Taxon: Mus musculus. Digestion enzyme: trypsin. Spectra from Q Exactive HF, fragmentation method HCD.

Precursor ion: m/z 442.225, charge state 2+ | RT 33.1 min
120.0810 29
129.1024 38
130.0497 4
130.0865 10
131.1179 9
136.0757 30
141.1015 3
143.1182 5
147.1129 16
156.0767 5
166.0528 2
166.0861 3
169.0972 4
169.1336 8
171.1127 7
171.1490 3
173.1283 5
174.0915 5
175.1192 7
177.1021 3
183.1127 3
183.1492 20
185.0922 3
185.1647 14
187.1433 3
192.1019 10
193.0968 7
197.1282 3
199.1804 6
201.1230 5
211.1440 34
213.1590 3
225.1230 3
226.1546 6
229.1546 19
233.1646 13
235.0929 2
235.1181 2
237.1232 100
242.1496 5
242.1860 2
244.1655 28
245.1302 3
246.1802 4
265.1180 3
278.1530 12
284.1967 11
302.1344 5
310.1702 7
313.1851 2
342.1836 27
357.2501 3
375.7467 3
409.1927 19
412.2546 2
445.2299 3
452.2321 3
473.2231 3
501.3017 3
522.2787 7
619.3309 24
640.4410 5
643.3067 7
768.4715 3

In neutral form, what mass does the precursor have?
Mass (neutral) 882.435 Da, computed as (m/z − 1.00728) × 2.

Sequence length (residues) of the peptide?
The peptide is 7 residues long.

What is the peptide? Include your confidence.
TYPLMMK (0.98)

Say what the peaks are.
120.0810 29 none
129.1024 38 y1-18
130.0497 4 none
130.0865 10 y1-17
131.1179 9 none
136.0757 30 Imm-Y
141.1015 3 none
143.1182 5 none
147.1129 16 y1
156.0767 5 none
166.0528 2 none
166.0861 3 none
169.0972 4 none
169.1336 8 none
171.1127 7 none
171.1490 3 none
173.1283 5 none
174.0915 5 none
175.1192 7 none
177.1021 3 none
183.1127 3 none
183.1492 20 none
185.0922 3 none
185.1647 14 none
187.1433 3 none
192.1019 10 none
193.0968 7 none
197.1282 3 none
199.1804 6 none
201.1230 5 none
211.1440 34 none
213.1590 3 none
225.1230 3 none
226.1546 6 none
229.1546 19 none
233.1646 13 none
235.0929 2 none
235.1181 2 none
237.1232 100 a2
242.1496 5 none
242.1860 2 none
244.1655 28 none
245.1302 3 none
246.1802 4 none
265.1180 3 b2
278.1530 12 y2
284.1967 11 none
302.1344 5 none
310.1702 7 y5^2
313.1851 2 none
342.1836 27 internal PLM
357.2501 3 none
375.7467 3 none
409.1927 19 y3
412.2546 2 none
445.2299 3 none
452.2321 3 none
473.2231 3 internal PLMM
501.3017 3 none
522.2787 7 y4
619.3309 24 y5
640.4410 5 none
643.3067 7 none
768.4715 3 none